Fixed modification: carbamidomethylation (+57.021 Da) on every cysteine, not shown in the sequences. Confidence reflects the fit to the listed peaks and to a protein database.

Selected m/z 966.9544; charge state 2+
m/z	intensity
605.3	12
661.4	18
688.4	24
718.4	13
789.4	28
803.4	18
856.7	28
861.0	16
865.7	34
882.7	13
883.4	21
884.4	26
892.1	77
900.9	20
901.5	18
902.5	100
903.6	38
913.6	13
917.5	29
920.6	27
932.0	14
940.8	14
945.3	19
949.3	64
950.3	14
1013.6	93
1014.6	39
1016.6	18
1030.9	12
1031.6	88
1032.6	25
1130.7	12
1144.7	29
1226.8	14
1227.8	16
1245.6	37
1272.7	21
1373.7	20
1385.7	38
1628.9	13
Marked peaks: 661.4 [y6] | 688.4 [b6] | 789.4 [y7] | 803.4 [b7] | 884.4 [b8-18] | 902.5 [b8] | 903.6 [b8 isotope] | 917.5 [y8] | 1016.6 [b9] | 1031.6 [y9] | 1032.6 [y9 isotope] | 1130.7 [y10] | 1144.7 [b10] | 1245.6 [y11] | 1272.7 [b11] | 1373.7 [y12] | 1385.7 [b12] | 1628.9 [b14]
What it could be:
1) MSDLLQDVNQQLDQTAN	0.99
Modified residues: none | Theoretical neutral mass: 1931.8895 Da | Share of listed intensity explained: 50% | Cleavages seen: 9 of 16 | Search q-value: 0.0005 | Protein's organism: Bacillus subtilis | Precursor neutral mass: 1931.894 Da | Specificity: one end was not made by the enzyme | Order taken from the database: M1-L5, D13-Q14, T15-N17

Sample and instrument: The origin of the sample is Bacillus subtilis subsp. subtilis str. 168. Recorded for this sample: strain: 168 trp+; material: cells; extract: trypsin digest; method: LTQ Orbitrap Elite, CID. Enzyme: trypsin. Fragmented by CID. Fragment tolerance: 0.5 m/z.